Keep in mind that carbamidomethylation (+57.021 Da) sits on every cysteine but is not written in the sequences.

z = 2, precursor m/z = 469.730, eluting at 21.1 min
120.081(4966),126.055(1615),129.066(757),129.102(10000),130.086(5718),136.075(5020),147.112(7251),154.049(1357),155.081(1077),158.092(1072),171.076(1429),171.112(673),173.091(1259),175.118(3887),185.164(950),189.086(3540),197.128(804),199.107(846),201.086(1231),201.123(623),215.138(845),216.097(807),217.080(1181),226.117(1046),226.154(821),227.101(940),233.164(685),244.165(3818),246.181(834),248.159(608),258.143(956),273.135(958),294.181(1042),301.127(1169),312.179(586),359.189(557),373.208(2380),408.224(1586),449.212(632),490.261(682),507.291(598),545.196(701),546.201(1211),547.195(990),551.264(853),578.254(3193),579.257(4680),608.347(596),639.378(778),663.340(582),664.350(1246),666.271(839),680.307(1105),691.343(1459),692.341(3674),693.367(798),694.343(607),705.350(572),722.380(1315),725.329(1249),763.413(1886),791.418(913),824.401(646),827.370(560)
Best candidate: SENTVNFK, probability 0.99
PTMs: none
Elemental formula: C40H63N11O15
Share of listed intensity explained: 36%
Bond coverage: 6 of 7
Neutral mass: 937.445 Da
Fragment assignments:
147.112	y1 +K
294.181	y2 +F
408.224	y3 +N
507.291	y4 +V
608.347	y5 +T
722.380	y6 +N
217.080	b2 +SE
129.102	y1-H2O
130.086	y1-NH3
490.261	y4-NH3
705.350	y6-NH3
189.086	a2
120.081	imm(F)

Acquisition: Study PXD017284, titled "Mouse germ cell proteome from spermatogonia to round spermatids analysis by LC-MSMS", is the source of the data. The biological source of the sample is Mus musculus. The sample: material: male germ cells; fraction: fraction 1. Proteins were proteolysed with trypsin. Which instrument and fragmentation? Q Exactive HF and HCD.